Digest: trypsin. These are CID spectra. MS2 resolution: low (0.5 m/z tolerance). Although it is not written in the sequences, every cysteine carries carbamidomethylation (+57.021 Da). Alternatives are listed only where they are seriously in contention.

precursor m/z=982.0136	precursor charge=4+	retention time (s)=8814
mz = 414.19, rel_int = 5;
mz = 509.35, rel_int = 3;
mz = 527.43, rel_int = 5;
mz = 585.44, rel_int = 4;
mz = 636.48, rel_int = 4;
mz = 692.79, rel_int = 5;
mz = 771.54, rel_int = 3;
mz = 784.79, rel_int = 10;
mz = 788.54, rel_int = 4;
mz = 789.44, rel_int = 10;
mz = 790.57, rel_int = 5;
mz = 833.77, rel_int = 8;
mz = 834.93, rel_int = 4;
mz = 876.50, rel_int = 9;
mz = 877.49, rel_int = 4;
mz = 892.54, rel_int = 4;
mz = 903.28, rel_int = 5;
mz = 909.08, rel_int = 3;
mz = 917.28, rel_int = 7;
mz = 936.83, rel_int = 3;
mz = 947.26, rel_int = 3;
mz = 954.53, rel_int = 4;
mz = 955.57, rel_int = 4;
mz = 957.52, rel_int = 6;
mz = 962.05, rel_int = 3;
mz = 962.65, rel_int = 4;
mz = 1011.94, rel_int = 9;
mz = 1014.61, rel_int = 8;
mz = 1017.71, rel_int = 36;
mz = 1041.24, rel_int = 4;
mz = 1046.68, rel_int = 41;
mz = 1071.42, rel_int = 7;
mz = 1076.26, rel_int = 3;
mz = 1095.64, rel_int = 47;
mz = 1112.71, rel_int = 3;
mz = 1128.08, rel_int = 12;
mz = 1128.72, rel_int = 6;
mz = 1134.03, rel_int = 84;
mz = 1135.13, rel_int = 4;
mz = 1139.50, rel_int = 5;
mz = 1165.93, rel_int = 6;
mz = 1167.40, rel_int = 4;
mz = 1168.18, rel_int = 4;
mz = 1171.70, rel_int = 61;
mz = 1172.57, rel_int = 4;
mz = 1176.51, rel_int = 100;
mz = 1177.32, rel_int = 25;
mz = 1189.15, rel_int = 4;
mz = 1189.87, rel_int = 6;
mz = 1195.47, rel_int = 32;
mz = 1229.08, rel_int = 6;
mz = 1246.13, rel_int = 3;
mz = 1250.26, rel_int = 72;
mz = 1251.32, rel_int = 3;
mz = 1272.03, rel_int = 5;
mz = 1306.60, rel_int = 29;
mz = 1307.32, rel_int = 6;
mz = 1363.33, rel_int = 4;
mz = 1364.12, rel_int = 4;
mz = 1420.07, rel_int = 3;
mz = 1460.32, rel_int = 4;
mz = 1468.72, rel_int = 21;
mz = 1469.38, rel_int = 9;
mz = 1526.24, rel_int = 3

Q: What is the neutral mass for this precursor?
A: Neutral mass = 4 × (m/z − 1.00728) = 3924.025 Da.

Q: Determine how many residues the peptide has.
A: Its length is 36 residues.

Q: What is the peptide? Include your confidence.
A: GADVAIDFSNPNLLFPLLDEDFHLPLVVATTGEKEK
How sure: confident
Lower-ranked matches: none found

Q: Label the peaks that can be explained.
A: {"b5": 414.19, "b6-H2O": 509.35, "b6": 527.43, "y12++": 636.48, "y21+++": 784.79, "b8": 789.44, "b8 iso1": 790.57, "y22+++": 833.77, "b9": 876.50, "b9 iso1": 877.49, "y9": 962.65, "y18++": 1014.61, "y27+++": 1017.71, "y28+++": 1046.68, "y29+++": 1095.64, "y30+++": 1134.03, "y31+++": 1171.70, "y21++": 1176.51, "y23++": 1306.60, "y26++": 1468.72}

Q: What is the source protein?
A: 4-hydroxy-tetrahydrodipicolinate reductase (dapB, A6QGU7), residues 51 to 86.